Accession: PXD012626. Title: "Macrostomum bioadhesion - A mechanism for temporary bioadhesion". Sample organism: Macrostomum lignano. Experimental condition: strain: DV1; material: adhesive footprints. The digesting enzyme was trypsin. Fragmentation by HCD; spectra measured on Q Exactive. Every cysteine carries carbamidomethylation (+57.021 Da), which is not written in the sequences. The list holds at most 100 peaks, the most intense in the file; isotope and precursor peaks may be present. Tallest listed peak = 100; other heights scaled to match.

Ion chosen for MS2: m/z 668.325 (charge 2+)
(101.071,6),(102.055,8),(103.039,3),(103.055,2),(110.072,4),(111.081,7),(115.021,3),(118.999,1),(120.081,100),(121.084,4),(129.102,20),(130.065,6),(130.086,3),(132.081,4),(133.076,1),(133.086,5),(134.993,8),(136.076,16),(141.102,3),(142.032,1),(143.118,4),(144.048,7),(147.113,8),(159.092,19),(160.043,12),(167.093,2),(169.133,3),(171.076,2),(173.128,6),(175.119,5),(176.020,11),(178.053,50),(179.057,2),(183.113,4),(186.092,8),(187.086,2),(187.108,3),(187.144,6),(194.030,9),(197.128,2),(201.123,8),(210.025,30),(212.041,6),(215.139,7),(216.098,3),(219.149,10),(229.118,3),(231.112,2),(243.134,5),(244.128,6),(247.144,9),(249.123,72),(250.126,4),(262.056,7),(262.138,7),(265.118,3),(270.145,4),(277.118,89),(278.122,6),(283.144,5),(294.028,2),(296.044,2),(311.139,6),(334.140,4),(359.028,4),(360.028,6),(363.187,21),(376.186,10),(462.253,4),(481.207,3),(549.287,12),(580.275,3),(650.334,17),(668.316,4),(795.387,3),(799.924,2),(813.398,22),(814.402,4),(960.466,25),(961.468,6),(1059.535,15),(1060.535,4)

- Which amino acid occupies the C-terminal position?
  Lysine, written K.

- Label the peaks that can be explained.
  imm E (102.055) | imm F (120.081) | imm F 13C (121.084) | y1-H2O (129.102) | y1-NH3 (130.086) | imm Y (136.076) | y1 (147.113) | internal-VT-CO (173.128) | internal-VT-H2O (183.113) | internal-SV (187.108) | internal-VT (201.123) | internal-VF-CO (219.149) | internal-EV (229.118) | y2-H2O (244.128) | internal-VF (247.144) | a2 (249.123) | a2 13C (250.126) | y2 (262.138) | internal-YT (265.118) | b2 (277.118) | b2 13C (278.122) | internal-FY-CO (283.144) | internal-FY (311.139) | y3 (363.187) | b3 (376.186) | y4 (462.253) | y5 (549.287) | y6 (650.334) | y7-H2O (795.387) | y7 (813.398) | y7 13C (814.402) | y8 (960.466) | y8 13C (961.468) | y9 (1059.535) | y9 13C (1060.535)

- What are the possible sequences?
  FEVFYTSVTDK
ID confidence: near certain

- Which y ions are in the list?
  y1, y2, y3, y4, y5, y6, y7, y8 and y9.

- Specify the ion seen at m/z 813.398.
  The peak at m/z 813.398 belongs to y7, i.e. the last 7 residues (YTSVTDK), charge 1+.

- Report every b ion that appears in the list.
  b2 and b3.

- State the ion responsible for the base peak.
  m/z 120.081 is identified as imm F, representing the immonium ion of phenylalanine.